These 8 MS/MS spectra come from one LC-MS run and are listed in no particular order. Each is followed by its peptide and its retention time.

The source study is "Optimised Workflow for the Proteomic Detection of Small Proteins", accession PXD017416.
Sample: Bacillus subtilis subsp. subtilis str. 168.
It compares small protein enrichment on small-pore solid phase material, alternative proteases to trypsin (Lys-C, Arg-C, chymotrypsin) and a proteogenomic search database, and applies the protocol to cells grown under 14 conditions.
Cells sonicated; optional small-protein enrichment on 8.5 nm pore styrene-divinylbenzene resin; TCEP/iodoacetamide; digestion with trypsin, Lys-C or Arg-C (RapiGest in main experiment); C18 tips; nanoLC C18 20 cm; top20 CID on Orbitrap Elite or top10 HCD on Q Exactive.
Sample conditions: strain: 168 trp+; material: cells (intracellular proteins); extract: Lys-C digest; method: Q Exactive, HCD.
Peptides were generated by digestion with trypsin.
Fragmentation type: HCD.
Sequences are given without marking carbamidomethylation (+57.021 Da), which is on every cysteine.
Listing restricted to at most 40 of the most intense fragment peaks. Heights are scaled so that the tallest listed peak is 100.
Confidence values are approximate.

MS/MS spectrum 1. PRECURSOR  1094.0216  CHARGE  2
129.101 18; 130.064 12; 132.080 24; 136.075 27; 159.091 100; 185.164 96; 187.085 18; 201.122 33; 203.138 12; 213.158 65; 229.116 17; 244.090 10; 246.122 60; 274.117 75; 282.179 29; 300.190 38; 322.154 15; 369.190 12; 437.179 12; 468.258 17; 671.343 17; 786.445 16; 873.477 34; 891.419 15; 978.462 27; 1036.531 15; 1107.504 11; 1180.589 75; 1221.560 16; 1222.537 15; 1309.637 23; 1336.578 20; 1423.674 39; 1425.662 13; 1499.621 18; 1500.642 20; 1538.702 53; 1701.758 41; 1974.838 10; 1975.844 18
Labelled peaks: 203.138 = y(2) | 786.445 = y(7) | 873.477 = y(8) | 1036.531 = y(9) | 1180.589 = y(11) | 1309.637 = y(12) | 1423.674 = y(13) | 1538.702 = y(14) | 1701.758 = y(15) | 213.158 = b(2) | 300.190 = b(3) | 282.179 = b(3)-H2O | 468.258 = b(4)-H2O | 185.164 = a(2) | 201.122 = internal IS | 229.116 = internal DL | 244.090 = internal NE | 246.122 = internal SW-CO | 274.117 = internal SW | 437.179 = internal SWY | 136.075 = imm. Y | 159.091 = imm. W
Assignment: VISWYDNESGYSNRVVDLA
Confidence: 0.99
RT: 114.6 min

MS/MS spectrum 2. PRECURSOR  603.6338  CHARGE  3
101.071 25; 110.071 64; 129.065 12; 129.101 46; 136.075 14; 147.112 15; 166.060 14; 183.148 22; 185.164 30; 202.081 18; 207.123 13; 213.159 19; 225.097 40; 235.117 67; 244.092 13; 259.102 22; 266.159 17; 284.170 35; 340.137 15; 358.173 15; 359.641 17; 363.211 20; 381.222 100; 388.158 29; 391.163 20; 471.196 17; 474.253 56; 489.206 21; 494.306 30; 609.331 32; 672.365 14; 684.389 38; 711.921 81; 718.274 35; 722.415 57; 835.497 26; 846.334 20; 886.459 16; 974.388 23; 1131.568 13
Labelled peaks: 147.112 = y(1) | 284.170 = y(2) | 381.222 = y(3) | 494.306 = y(4) | 609.331 = y(5) | 722.415 = y(6) | 835.497 = y(7) | 225.097 = b(2) | 388.158 = b(3) | 489.206 = b(4) | 718.274 = b(6) | 359.641 = b(6)^2+ | 846.334 = b(7) | 974.388 = b(8) | 129.101 = y(1)-H2O | 266.159 = y(2)-H2O | 363.211 = y(3)-H2O | 471.196 = b(4)-H2O | 207.123 = internal PH-CO | 235.117 = internal PH | 244.092 = internal DQ | 101.071 = imm. Q | 110.071 = imm. H | 136.075 = imm. Y
Assignment: HSYTNDQQILDLPHK
Confidence: 0.99
RT: 61.7 min

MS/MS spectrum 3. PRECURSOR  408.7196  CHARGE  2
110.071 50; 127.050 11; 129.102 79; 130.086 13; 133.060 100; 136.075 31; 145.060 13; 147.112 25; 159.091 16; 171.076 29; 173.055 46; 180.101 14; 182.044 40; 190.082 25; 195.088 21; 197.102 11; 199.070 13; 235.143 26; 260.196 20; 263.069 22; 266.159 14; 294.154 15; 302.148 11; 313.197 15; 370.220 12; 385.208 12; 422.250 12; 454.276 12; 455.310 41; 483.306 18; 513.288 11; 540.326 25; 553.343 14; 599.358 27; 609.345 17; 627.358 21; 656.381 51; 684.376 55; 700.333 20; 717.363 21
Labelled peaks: 133.060 = y(1) | 190.082 = y(2) | 717.363 = y(8) | 313.197 = b(3) | 370.220 = b(4) | 483.306 = b(5) | 540.326 = b(6) | 627.358 = b(7) | 684.376 = b(8) | 173.055 = y(2)-NH3 | 700.333 = y(8)-NH3 | 609.345 = b(7)-H2O | 129.102 = a(2) | 455.310 = a(5) | 599.358 = a(7) | 656.381 = a(8) | 127.050 = internal GS-H2O | 145.060 = internal GS
Assignment: VGRGIGSGN
Confidence: 0.99
RT: 14.6 min

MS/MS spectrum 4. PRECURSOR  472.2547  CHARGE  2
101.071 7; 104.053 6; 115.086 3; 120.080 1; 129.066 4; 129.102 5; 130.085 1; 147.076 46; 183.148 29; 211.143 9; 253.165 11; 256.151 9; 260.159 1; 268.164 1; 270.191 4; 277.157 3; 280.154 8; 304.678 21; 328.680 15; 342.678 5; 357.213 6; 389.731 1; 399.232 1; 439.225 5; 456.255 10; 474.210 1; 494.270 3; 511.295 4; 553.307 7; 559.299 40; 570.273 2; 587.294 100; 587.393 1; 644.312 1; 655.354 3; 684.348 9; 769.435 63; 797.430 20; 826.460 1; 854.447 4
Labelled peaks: 147.076 = y(2) | 260.159 = y(3) | 357.213 = y(4) | 270.191 = b(2) | 399.232 = b(3) | 456.255 = b(4) | 587.294 = b(5) | 684.348 = b(6) | 342.678 = b(6)^2+ | 797.430 = b(7) | 854.447 = b(8) | 129.066 = y(2)-H2O | 253.165 = b(2)-NH3 | 439.225 = b(4)-NH3 | 570.273 = b(5)-NH3 | 559.299 = a(5) | 769.435 = a(7) | 826.460 = a(8) | 183.148 = internal PI-CO | 211.143 = internal PI | 268.164 = internal PIG | 474.210 = internal REGM | 104.053 = imm. M
Assignment: LREGMPIGA
Confidence: 0.99
RT: 56.5 min

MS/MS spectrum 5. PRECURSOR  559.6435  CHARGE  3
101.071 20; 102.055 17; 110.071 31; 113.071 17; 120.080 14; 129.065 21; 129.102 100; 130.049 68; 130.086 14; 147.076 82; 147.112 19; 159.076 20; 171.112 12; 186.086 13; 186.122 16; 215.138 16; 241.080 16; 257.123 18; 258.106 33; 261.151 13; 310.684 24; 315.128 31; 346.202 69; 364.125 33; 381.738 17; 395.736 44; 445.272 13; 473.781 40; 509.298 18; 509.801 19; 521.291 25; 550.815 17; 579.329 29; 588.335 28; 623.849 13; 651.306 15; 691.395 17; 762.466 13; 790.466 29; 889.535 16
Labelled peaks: 147.076 = y(1) | 521.291 = b(5) | 261.151 = b(5)^2+ | 310.684 = b(6)^2+ | 691.395 = b(7) | 346.202 = b(7)^2+ | 790.466 = b(8) | 395.736 = b(8)^2+ | 889.535 = b(9) | 445.272 = b(9)^2+ | 473.781 = b(10)^2+ | 509.298 = b(11)^2+ | 588.335 = b(13)^2+ | 623.849 = b(14)^2+ | 129.065 = y(1)-H2O | 130.049 = y(1)-NH3 | 257.123 = y(2)-H2O | 258.106 = y(2)-NH3 | 315.128 = y(3)-NH3 | 550.815 = b(12)-H2O^2+ | 579.329 = b(13)-H2O^2+ | 762.466 = a(8) | 159.076 = internal TG | 171.112 = internal GL | 186.086 = internal GQ | 101.071 = imm. Q | 110.071 = imm. H | 509.801 = b(11)^2+ iso1
Assignment: GRGLHVAVVGATGAVGQQ
Confidence: 0.99
RT: 56.7 min

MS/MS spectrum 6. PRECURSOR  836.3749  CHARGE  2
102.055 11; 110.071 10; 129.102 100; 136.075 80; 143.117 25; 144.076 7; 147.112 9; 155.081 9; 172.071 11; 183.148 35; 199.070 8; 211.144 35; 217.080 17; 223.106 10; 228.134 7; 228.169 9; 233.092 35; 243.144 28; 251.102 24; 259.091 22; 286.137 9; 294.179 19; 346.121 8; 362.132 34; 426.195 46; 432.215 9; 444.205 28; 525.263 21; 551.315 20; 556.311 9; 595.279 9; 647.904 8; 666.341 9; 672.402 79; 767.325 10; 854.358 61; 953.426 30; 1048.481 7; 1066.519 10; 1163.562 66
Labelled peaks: 147.112 = y(1) | 432.215 = y(4) | 595.279 = y(5) | 767.325 = y(7) | 854.358 = y(8) | 953.426 = y(9) | 1066.519 = y(10) | 1163.562 = y(11) | 251.102 = b(2) | 129.102 = y(1)-H2O | 243.144 = y(2)-H2O | 233.092 = b(2)-H2O | 362.132 = b(3)-H2O | 223.106 = a(2) | 346.121 = internal SEE | 102.055 = imm. E | 136.075 = imm. Y
Assignment: YSEEPLVSGDYNGNK
Confidence: 0.99
RT: 67.2 min

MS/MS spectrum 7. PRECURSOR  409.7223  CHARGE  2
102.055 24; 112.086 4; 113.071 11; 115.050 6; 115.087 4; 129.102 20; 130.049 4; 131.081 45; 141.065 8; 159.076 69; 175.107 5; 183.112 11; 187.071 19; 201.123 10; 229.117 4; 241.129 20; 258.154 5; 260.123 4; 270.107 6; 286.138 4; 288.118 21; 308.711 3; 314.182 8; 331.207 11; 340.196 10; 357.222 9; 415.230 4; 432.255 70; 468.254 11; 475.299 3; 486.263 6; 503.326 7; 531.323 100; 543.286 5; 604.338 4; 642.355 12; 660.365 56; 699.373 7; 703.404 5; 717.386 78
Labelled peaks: 175.107 = y(2) | 331.207 = y(3) | 432.255 = y(4) | 531.323 = y(5) | 660.365 = y(6) | 717.386 = y(7) | 159.076 = b(2) | 288.118 = b(3) | 314.182 = y(3)-NH3 | 415.230 = y(4)-NH3 | 642.355 = y(6)-H2O | 699.373 = y(7)-H2O | 141.065 = b(2)-H2O | 270.107 = b(3)-H2O | 131.081 = a(2) | 260.123 = a(3) | 183.112 = internal VT-H2O | 187.071 = internal GE | 201.123 = internal VT | 229.117 = internal EV | 258.154 = internal TR | 286.138 = internal GEV | 357.222 = internal VTR | 486.263 = internal EVTR | 102.055 = imm. E | 112.086 = imm. R-NH3
Assignment: TGEVTRVG
Confidence: 0.99
RT: 19.7 min

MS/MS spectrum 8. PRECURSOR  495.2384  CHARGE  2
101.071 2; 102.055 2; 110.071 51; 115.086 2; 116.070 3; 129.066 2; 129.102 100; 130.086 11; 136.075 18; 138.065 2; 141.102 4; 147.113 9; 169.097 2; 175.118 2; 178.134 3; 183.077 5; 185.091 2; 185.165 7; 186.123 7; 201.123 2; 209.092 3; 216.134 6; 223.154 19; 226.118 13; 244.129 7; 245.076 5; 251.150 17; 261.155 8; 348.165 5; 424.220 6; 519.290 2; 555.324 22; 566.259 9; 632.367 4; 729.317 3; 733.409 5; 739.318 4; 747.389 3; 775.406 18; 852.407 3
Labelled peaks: 147.113 = y(1) | 261.155 = y(2) | 424.220 = y(3) | 739.318 = y(6) | 852.407 = y(7) | 251.150 = b(2) | 566.259 = b(5) | 729.317 = b(6) | 129.102 = y(1)-H2O | 130.086 = y(1)-NH3 | 244.129 = y(2)-NH3 | 348.165 = b(3)-H2O | 223.154 = a(2) | 245.076 = internal DE | 102.055 = imm. E | 110.071 = imm. H | 136.075 = imm. Y
Assignment: HLDEAYNK
Confidence: 0.99
RT: 17.5 min